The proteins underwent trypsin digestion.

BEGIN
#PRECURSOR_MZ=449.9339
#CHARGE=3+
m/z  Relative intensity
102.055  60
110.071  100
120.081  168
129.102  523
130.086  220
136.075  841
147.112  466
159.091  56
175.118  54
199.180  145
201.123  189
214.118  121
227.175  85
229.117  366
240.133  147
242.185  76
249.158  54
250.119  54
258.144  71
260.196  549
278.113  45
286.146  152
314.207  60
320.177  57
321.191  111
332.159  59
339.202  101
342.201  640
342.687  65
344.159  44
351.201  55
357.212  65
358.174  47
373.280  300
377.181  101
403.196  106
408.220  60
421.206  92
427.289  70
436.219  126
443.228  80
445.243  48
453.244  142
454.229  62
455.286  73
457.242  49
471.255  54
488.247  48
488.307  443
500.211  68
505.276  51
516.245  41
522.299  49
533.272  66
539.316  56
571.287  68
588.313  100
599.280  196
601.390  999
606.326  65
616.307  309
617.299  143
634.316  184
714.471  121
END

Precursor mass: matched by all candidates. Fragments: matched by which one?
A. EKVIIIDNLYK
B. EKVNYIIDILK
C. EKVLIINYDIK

Answer: B, EKVNYIIDILK. Matches (b and y ions) = 3 for A, 10 for B and 4 for C.

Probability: 0.99
Annotation:
102.055,a1
129.102,y1-H2O
130.086,y1-NH3
136.075,immonium Y
147.112,y1
199.180,internal II-CO
201.123,internal ID-CO
214.118,internal VN
227.175,internal II
229.117,internal ID
240.133,b2-H2O
242.185,y2-H2O
250.119,internal NY-CO
258.144,b2
260.196,y2
278.113,internal NY
339.202,b3-H2O
342.201,internal IID
357.212,b3
373.280,y3
377.181,internal VNY
453.244,b4-H2O
454.229,b4-NH3
455.286,internal IIDI
471.255,b4
488.307,y4
505.276,internal KVNY
601.390,y5
606.326,a5
616.307,b5-H2O
634.316,b5
714.471,y6